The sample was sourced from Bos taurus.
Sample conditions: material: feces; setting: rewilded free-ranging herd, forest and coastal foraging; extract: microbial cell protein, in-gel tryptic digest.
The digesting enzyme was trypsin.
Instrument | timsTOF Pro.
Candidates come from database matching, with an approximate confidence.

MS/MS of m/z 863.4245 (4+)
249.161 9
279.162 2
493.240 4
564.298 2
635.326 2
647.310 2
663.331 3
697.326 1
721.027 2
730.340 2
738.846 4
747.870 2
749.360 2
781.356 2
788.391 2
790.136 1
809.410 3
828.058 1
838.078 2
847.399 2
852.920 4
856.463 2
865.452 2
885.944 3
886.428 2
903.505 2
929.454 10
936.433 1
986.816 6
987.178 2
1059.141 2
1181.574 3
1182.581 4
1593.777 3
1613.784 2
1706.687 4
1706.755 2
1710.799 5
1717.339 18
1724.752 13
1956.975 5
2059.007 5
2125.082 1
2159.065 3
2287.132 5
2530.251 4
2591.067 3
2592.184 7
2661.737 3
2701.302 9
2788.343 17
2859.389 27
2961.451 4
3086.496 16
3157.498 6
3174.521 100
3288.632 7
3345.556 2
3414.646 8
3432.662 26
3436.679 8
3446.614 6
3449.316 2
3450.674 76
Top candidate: YLSEVASGDNKQTTVSNSQQAYQEAFEISKK (0.90)
Formula: C148H232N40O55 | Calculated monoisotopic mass: 3449.6587 Da | Bond coverage: 11 of 30 | Precursor neutral mass: 3449.669 Da
Peaks accounted for: {"249.161": "a2", "663.331": "b6", "697.326": "b13(2+)", "738.846": "b14-H2O(2+)", "747.870": "b14(2+)", "788.391": "b15-H2O(2+)", "885.944": "y15(2+)", "929.454": "y16(2+)", "986.816": "y27(3+)", "1593.777": "b15", "1956.975": "y17", "2159.065": "y19", "2287.132": "y20", "2701.302": "y24", "2788.343": "y25", "2859.389": "y26", "3157.498": "y29-NH3", "3174.521": "y29", "3450.674": "parent"}